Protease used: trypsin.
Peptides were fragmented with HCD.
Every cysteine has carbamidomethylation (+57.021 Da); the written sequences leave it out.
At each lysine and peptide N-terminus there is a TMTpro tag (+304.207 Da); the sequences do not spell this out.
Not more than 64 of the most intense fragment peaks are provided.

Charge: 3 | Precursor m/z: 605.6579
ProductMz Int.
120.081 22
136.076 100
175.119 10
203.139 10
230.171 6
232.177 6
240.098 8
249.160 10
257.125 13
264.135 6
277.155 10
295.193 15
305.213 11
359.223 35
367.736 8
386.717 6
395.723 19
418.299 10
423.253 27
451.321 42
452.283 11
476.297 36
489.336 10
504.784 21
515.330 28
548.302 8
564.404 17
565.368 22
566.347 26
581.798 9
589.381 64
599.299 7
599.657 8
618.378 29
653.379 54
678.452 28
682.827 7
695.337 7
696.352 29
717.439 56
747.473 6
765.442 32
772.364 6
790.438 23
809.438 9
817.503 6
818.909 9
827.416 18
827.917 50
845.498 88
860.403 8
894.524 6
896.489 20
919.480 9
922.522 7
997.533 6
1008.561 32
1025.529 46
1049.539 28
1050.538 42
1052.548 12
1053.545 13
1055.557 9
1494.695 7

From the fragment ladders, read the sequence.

Precursor neutral mass is 1813.952 Da (m/z 605.6579, charge state 3+).

Series: y; read from: C-terminus; start: water plus a proton (19.018):
y1 451.321: +432.303 = K(+304.21)
y2 566.347: +115.026 = D
y3 653.379: +87.032 = S
y4 790.438: +137.059 = H
y5 919.480: +129.042 = E
Whole peptide (MH+) minus the last y ion: 895.48 = a gap, not read here

Start at 1.007 (a proton) and follow the b series from the N-terminus:
b1 418.299: +417.292 = L/I with the terminal +304.21
b2 489.336: +71.037 = A
b3 618.378: +129.042 = E
b4 765.442: +147.064 = F
b5 896.489: +131.047 = M
b6 1025.529: +129.040 = E

Match: LAEFMEHSDK, calculated mass 1813.953 Da. Note that the steps do not separate L from I.

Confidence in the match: 99%
Annotation: 120.081 = immonium F, 305.213 = intact tag, 386.717 = y4-H2O²⁺, 395.723 = y4²⁺, 418.299 = b1, 451.321 = y1, 489.336 = b2, 566.347 = y2, 581.798 = b7²⁺, 599.299 = y7²⁺, 599.657 = precursor-H2O³⁺, 618.378 = b3, 653.379 = y3, 682.827 = b9²⁺, 765.442 = b4, 790.438 = y4, 896.489 = b5, 919.480 = y5, 997.533 = a6, 1025.529 = b6